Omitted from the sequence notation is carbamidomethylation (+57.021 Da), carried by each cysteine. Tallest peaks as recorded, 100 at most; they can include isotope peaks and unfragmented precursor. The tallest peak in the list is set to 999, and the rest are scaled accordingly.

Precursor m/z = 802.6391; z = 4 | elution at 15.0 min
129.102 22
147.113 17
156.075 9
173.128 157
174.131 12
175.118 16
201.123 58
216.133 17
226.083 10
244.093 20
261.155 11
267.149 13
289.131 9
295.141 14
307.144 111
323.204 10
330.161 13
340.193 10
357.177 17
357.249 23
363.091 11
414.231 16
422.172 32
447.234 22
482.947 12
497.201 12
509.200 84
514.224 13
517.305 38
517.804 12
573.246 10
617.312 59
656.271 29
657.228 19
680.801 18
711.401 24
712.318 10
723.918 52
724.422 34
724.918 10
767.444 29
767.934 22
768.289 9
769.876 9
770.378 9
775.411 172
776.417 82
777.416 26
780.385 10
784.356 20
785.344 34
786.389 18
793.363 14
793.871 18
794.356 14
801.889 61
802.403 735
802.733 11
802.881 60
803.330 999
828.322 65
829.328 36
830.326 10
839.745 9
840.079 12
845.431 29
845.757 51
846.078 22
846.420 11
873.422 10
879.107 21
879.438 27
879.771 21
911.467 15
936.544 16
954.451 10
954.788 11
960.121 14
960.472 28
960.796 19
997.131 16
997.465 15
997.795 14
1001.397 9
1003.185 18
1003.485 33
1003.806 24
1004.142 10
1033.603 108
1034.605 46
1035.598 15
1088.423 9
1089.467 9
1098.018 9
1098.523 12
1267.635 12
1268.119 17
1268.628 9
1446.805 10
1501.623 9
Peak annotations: 147.113 is y1; 357.249 is y3; 711.401 is y6; 936.544 is y8; 1033.603 is y9; 517.305 is y9^2; 1446.805 is y13; 723.918 is y13^2; 482.947 is y13^3; 767.444 is y14^2; 911.467 is y16^2; 1098.018 is y19^2; 1267.635 is y22^2; 845.431 is y22^3; 879.107 is y23^3; 960.121 is y25^3; 201.123 is b2; 330.161 is b3; 573.246 is b5; 129.102 is y1-H2O; 960.472 is y17-NH3^2; 173.128 is a2; 357.177 is int. LEN; 414.231 is int. PTSK; 174.131 is a2 iso1; 517.804 is y9^2 iso1; 724.422 is y13^2 iso1; 724.918 is y13^2 iso2; 879.438 is y23^3 iso1; 879.771 is y23^3 iso2; 1034.605 is y9 iso1; 1098.523 is y19^2 iso1
Candidate peptides:
#1 SLENETPNKEEDCQSPTSKPPKPEQPLK (confidence 99%)
Modified residues: only the fixed ones | Calculated mass: 3206.5401 Da | Precursor error: -4.0 ppm | Matched intensity: 22% | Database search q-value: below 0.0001 | From protein: Eukaryotic translation initiation factor 4B (EIF4B, F1MYS7) | Protein's organism: Bos taurus

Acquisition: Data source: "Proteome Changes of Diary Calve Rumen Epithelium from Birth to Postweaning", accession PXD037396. The biological material was derived from Bos taurus. Experimental condition: strain: Holstein; material: rumen epithelium. Protease: trypsin. Instrument: Q Exactive HF (fragmentation by HCD).